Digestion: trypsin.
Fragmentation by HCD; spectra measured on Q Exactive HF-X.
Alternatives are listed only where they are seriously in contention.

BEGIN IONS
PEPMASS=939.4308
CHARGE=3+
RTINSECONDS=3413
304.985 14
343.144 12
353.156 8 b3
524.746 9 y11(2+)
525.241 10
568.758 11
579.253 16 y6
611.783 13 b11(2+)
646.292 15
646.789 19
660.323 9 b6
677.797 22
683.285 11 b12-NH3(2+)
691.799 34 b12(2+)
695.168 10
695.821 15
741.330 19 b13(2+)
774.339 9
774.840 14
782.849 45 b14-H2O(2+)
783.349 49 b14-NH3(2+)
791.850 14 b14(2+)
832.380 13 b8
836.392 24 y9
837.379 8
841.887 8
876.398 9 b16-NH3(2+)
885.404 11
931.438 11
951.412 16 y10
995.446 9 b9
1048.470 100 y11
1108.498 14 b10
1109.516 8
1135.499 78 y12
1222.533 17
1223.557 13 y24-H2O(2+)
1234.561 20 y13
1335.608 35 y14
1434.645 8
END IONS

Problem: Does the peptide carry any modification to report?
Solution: Affirmative: deamidation on N7, carbamidomethylation on C12 and carbamidomethylation on C22.

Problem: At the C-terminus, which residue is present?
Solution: Lysine [K].

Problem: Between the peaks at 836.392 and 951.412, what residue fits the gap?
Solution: Delta = 115.020; match: aspartate (D) (residue mass 115.027).

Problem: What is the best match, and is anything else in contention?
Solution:
- TNHIGHN[Deamidated]GYLNC[Carbamidomethyl]VTVSPDGSLC[Carbamidomethyl]ASGGK | 90%

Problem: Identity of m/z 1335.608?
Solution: m/z 1335.608 = y14; the last 14 residues (TVSPDGSLCASGGK), charge 1+.

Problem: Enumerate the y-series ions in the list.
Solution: y6, y9, y10, y11, y12, y13 and y14.

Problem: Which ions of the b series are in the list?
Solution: b3, b6, b8, b9, b10, b11, b12, b13 and b14.

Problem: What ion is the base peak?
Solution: m/z 1048.470 is labelled y11, which refers to the last 11 residues (PDGSLCASGGK), charge 1+.